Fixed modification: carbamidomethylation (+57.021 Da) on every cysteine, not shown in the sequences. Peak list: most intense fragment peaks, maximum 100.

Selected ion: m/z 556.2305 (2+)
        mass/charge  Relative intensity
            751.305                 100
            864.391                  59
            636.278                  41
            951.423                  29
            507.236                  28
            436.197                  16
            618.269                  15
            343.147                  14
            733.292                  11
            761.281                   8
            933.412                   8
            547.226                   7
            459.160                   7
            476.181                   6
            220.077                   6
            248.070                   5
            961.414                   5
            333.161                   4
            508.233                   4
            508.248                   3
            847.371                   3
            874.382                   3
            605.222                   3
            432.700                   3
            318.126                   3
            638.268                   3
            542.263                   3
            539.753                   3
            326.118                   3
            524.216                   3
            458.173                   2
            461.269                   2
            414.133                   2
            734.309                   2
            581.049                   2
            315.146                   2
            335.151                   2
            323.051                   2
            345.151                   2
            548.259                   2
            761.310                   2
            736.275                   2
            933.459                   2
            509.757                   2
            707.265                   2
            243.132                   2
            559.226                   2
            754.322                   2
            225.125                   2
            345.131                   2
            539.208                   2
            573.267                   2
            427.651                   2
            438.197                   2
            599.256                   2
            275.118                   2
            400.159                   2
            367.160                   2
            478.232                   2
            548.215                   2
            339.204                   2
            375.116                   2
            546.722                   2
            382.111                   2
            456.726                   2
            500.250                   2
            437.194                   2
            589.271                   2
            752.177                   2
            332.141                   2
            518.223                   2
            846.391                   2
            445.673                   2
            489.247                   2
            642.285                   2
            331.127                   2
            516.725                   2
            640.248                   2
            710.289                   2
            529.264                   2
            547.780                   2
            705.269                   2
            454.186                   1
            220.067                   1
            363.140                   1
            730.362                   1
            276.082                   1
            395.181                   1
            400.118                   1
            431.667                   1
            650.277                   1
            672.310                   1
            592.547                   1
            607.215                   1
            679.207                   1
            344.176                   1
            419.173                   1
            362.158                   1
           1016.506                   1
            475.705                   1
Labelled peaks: [(335.151, "y2"), (436.197, "y3"), (507.236, "y4"), (636.278, "y5"), (751.305, "y6"), (864.391, "y7"), (432.700, "y7++"), (951.423, "y8"), (248.070, "b2"), (476.181, "b4"), (605.222, "b5"), (318.126, "y2-NH3"), (419.173, "y3-NH3"), (618.269, "y5-H2O"), (733.292, "y6-H2O"), (847.371, "y7-NH3"), (933.412, "y8-H2O"), (343.147, "b3-H2O"), (458.173, "b4-H2O"), (220.077, "a2"), (333.161, "a3"), (547.226, "precursor-H2O++")]
Best match: CSIDEATCR [confident, 99%]
Modified residues: only the fixed ones | Elemental formula: C41H70N14O18S2 | Monoisotopic mass: 1110.4434 Da | Backbone bonds with an ion: 7 of 8 | Measured neutral mass: 1110.446 Da

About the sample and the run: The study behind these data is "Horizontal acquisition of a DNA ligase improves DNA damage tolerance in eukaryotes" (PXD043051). The origin of the sample is Adineta vaga. Experimental condition: material: whole animal soluble protein extract. Proteins were digested with trypsin. Instrument = timsTOF Pro.